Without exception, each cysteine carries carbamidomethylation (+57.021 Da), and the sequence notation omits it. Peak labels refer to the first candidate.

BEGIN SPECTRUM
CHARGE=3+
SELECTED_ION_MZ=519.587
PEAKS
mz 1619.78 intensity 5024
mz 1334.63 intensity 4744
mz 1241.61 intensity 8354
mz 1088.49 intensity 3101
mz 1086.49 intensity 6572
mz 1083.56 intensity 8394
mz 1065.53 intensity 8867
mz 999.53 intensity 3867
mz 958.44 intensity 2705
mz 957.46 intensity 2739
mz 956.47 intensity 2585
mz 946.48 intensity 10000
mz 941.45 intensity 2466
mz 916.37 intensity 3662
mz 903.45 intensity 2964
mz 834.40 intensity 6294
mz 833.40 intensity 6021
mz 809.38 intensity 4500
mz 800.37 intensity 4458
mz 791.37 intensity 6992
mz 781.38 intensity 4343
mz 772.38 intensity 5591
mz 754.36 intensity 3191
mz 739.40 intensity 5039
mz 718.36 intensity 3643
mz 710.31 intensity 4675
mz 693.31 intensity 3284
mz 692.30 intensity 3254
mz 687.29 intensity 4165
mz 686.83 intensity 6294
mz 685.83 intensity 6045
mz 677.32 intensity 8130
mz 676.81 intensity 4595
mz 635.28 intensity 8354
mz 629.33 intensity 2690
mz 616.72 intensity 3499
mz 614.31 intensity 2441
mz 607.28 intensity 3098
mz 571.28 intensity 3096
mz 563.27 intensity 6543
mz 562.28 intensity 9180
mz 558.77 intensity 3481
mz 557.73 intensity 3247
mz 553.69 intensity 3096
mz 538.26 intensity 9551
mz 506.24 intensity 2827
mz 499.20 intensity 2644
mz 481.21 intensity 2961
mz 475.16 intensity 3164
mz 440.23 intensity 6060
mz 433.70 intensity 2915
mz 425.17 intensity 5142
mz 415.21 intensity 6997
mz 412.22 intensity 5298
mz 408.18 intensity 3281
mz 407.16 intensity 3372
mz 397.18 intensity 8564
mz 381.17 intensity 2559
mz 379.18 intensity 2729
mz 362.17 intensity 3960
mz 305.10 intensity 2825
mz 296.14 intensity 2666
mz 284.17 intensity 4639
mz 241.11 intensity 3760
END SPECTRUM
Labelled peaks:
284.17  y2
296.14  internal TGH
415.21  y3
562.28  y4
677.32  y12-NH3^2
685.83  y12^2
718.36  y6
833.40  y7
834.40  y7 isotope
946.48  y8
1065.53  y9-H2O
1083.56  y9
1241.61  y11
Rank 1: SVETGHLDGVFMHK 99%
Calculated monoisotopic mass: 1555.7453 Da
Backbone bonds with an ion: 9 of 13
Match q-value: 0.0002

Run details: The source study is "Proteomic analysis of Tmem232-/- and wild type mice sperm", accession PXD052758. This one is from Mus musculus. Recorded for this sample: material: sperm from caudal epididymis; time: 8 weeks old; multiplexed genotypes: Tmem232 knockout and wild type. Proteins were digested with trypsin. Data acquired on timsTOF Pro. Fragment peaks have been charge-reduced to 1+ wherever their charge could be determined.